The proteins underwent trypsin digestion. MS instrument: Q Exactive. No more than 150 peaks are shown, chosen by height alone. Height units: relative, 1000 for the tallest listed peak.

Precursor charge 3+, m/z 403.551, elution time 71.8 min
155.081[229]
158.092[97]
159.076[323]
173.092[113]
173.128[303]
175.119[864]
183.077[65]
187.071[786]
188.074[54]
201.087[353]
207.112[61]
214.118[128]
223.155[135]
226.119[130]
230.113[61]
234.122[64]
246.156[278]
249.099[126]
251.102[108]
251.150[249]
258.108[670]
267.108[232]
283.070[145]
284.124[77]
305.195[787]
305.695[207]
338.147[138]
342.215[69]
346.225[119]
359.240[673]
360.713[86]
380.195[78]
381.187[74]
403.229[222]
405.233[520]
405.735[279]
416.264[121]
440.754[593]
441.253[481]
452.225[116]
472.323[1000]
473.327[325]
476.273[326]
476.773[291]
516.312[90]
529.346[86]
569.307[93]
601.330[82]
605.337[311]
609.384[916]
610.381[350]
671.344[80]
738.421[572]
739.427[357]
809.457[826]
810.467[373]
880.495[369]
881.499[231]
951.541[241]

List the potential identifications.
AGEAAAEHLLAR
Certainty: 99%

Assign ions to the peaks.
y1 = 175.119; y2 = 246.156; y3 = 359.240; y4 = 472.323; y5 = 609.384; y5++ = 305.195; y6 = 738.421; y7 = 809.457; y7++ = 405.233; y8 = 880.495; y8++ = 440.754; y9 = 951.541; y9++ = 476.273; y11++ = 569.307; b3 = 258.108; y1-NH3 = 158.092; y3-NH3 = 342.215; y6-H2O++ = 360.713; a3 = 230.113; internal GE-CO = 159.076; internal EA-CO = 173.092; internal EA-H2O = 183.077; internal GE = 187.071; internal EA = 201.087; internal AAA = 214.118; internal HL-CO = 223.155; internal EH-H2O = 249.099; internal HL = 251.150; internal EH = 267.108; internal AEH = 338.147; internal EHL = 380.195; internal GE isotope = 188.074; y5++ isotope = 305.695; y7++ isotope = 405.735; y8++ isotope = 441.253; y4 isotope = 473.327; y9++ isotope = 476.773; y6 isotope = 739.427; y7 isotope = 810.467; y8 isotope = 881.499

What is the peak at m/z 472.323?
At m/z 472.323 the ion is y4, which denotes the last 4 residues (LLAR), charge 1+.

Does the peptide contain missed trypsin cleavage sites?
None present.

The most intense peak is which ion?
Assignment for m/z 472.323: y4, i.e. the last 4 residues (LLAR), charge 1+.

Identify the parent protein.
HTH-type transcriptional regulator GntR (gntR, Q9I1F6), residues 177 to 188.